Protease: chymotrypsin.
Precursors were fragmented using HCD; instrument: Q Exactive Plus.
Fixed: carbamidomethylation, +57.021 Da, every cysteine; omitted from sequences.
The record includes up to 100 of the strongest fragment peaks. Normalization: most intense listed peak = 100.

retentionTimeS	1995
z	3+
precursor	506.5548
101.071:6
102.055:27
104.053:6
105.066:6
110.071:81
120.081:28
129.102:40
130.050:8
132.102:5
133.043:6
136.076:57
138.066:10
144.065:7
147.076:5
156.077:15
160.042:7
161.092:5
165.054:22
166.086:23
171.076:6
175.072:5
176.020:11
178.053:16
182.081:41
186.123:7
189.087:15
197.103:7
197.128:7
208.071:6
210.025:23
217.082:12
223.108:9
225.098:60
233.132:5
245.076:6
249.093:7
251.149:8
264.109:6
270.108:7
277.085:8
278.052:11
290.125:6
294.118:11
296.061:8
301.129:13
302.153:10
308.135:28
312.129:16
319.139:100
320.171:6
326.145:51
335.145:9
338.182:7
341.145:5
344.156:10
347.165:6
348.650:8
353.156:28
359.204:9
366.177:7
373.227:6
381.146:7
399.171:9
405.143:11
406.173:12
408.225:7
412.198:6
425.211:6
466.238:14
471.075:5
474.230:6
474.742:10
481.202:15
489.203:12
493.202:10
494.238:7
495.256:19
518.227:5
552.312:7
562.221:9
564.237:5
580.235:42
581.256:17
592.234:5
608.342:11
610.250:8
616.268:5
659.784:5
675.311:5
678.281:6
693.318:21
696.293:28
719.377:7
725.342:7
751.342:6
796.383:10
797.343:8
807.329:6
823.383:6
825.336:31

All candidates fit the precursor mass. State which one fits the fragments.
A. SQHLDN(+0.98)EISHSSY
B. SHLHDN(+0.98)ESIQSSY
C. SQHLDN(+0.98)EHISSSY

Option A: SQHLDN(+0.98)EISHSSY. Tally of matched b and y ions: 10 for A, 4 for B and 8 for C.

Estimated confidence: 95%
Matched peaks: 182.081 is y1 | 493.202 is y4 | 580.235 is y5 | 693.318 is y6 | 347.165 is y6²⁺ | 353.156 is b3 | 466.238 is b4 | 696.293 is b6 | 348.650 is b6²⁺ | 825.336 is b7 | 562.221 is y5-H2O | 675.311 is y6-H2O | 335.145 is b3-H2O | 564.237 is b5-NH3 | 678.281 is b6-H2O | 807.329 is b7-H2O | 616.268 is b11-H2O²⁺ | 659.784 is b12-H2O²⁺ | 797.343 is a7 | 294.118 is internal SHS-H2O | 312.129 is internal SHS | 320.171 is internal ISH-H2O | 338.182 is internal ISH | 366.177 is internal HLD | 425.211 is internal ISHS | 481.202 is internal HLDN(+0.98) | 494.238 is internal QHLD | 101.071 is Q immonium | 102.055 is E immonium | 110.071 is H immonium | 136.076 is Y immonium